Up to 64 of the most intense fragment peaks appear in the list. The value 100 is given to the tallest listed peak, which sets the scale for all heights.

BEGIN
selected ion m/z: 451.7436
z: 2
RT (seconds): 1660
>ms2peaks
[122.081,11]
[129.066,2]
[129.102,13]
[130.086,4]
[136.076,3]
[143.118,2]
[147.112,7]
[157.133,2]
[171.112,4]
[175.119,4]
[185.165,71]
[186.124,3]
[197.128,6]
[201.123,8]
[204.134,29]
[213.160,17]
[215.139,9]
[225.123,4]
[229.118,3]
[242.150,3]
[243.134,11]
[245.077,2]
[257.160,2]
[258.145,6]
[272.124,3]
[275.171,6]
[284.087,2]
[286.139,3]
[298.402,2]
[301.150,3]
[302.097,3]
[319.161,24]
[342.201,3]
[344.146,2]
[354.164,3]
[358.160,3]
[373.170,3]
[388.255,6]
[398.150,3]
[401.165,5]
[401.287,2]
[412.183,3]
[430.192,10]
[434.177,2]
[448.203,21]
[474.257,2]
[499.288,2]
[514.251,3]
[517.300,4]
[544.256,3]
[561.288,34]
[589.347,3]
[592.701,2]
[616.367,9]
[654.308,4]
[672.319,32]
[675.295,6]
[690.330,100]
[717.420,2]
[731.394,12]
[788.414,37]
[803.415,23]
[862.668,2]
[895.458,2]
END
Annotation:
* 129.102 = y1-H2O
* 130.086 = y1-NH3
* 147.112 = y1
* 185.165 = a2
* 186.124 = y2-H2O
* 204.134 = y2
* 213.160 = b2
* 215.139 = internal IE-CO
* 225.123 = internal IE-H2O
* 243.134 = internal IE
* 245.077 = internal ED
* 284.087 = internal EDG-H2O
* 301.150 = y3-H2O
* 302.097 = internal EDG
* 319.161 = y3
* 342.201 = b3
* 358.160 = internal LED
* 430.192 = y4-H2O
* 448.203 = y4
* 544.256 = y5-NH3
* 561.288 = y5
* 672.319 = y6-H2O
* 690.330 = y6
* 803.415 = y7
Rank 1: VIELEDGK
Probability: 0.99
Bond coverage: 7 of 7; Order not shown by the fragments: none

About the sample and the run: Derived from Staphylococcus aureus. The study asks how host-mediated stress (acidic pH, neutrophils, murine abscesses) and antibiotic treatment promote antibiotic-tolerant persisters in Staphylococcus aureus. Proteomics of insoluble protein fractions was used to link protein aggregation with dormancy and regrowth. Protease used: trypsin. MS instrument: Q Exactive.